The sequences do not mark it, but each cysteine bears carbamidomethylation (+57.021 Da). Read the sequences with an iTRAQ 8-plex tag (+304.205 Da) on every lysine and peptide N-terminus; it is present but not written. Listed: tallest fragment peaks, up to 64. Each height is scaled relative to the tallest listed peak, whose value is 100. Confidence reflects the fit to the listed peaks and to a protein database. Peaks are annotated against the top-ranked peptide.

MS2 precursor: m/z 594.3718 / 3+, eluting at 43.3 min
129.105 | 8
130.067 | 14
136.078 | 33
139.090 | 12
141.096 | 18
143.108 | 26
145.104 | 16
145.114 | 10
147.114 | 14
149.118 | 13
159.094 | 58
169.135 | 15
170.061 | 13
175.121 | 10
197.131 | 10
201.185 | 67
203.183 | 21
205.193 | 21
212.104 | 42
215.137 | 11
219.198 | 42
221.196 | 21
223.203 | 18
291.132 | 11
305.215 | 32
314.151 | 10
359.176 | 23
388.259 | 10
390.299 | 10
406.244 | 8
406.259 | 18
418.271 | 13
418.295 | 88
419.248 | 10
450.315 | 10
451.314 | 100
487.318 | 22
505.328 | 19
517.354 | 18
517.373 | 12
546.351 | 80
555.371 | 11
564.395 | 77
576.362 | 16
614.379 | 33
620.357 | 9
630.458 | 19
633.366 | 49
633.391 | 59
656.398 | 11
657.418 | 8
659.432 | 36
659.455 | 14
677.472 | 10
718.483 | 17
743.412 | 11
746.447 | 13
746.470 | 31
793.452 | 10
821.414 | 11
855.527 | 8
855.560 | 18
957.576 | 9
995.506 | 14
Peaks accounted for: 451.314 -> y1 +K, 564.395 -> y2 +L, 406.259 -> b1 +T, 505.328 -> b2 +V, 576.362 -> b3 +A, 633.391 -> b4 +G, 746.470 -> b5 +I, 957.576 -> b7 +PN, 487.318 -> b2-18
Peptide matches: {"TVAGIPNFILK": "99%"}
Modifications: only the fixed ones
Calculated monoisotopic mass: 1780.1072 Da
Error: -7.7 ppm
Backbone bonds with an ion: 8 of 10
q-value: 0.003
Protein match: Focadhesin (FOCAD, A0ABI7XT34)
Position in protein: 813-823
Observed mass: 1780.094 Da

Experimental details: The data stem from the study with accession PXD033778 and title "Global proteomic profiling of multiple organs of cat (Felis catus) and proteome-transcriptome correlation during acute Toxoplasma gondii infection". The sample was taken from Felis catus. Sample details: time: 7 days post-infection. For digestion, trypsin was used. Instrument: TripleTOF 5600.